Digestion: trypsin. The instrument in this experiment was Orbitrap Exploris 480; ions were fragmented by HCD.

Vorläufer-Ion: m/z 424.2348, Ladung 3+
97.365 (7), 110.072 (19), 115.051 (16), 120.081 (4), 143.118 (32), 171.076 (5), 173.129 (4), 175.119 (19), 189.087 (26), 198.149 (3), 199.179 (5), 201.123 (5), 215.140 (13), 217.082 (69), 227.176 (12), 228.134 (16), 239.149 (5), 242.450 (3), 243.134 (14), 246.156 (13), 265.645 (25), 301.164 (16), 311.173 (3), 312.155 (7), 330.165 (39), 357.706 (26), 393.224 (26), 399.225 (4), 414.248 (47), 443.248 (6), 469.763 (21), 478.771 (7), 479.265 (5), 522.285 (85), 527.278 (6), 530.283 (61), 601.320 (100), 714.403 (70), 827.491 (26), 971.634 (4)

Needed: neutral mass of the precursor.
1269.683 Da, which is the difference m/z − 1.00728 multiplied by 3.

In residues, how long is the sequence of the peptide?
Its length is 12 residues.

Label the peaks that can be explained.
y1 (175.12); y2 (246.16); y3 (393.22); y4 (530.28); y4^2 (265.65); y5 (601.32); y5^2 (301.16); y6 (714.40); y6^2 (357.71); y7 (827.49); y7^2 (414.25); y8^2 (478.77); y9^2 (522.29); b2 (115.05); b3 (228.13); y8-H2O^2 (469.76); int LS-CO (173.13); int SE-CO (189.09); int LL-CO (199.18); int LS (201.12); int EL-CO (215.14); int SE (217.08); int LL (227.18); int EL (243.13); int LSE-H2O (312.16); int LSE (330.17); int LSEL (443.25); H immonium (110.07); F immonium (120.08)

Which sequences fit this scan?
GGLSELLAHFAR
Certainty: 99%

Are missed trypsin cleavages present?
There are none.

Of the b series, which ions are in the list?
b2 and b3.

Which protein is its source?
Transcriptional regulator, LysR family (Pden_4367, A1BA87), residues 104 to 115.